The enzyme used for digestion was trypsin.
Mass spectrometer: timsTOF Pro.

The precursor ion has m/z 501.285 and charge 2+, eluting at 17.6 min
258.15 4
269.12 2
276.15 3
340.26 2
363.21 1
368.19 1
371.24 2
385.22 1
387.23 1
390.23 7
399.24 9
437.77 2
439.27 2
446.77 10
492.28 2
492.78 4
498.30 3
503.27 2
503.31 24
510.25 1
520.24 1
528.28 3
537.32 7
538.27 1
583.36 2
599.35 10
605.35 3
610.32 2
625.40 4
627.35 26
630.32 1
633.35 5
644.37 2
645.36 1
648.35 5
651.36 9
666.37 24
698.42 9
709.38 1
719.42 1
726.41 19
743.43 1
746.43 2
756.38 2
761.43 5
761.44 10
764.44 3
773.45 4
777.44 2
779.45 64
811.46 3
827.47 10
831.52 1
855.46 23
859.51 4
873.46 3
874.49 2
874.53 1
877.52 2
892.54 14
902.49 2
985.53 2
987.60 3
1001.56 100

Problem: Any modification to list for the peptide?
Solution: No, none to report.

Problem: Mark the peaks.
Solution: 276.15 y2 +EK, 773.45 y6, 387.23 y6^2+, 902.49 y7 +E, 385.22 b3 +VER, 498.30 b4 +L, 627.35 b5 +E, 726.41 b6 +V, 855.46 b7 +E, 258.15 y2-H2O, 368.19 b3-NH3, 610.32 b5-NH3, 709.38 b6-NH3, 599.35 a5, 698.42 a6, 827.47 a7, 492.28 precursor-H2O^2+, 1001.56 precursor, 399.24 internal-ERL, 528.28 internal-ERLE

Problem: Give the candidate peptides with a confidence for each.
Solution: VERLEVEK [very high, 99%]

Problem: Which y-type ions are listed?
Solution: y2, y6 and y7.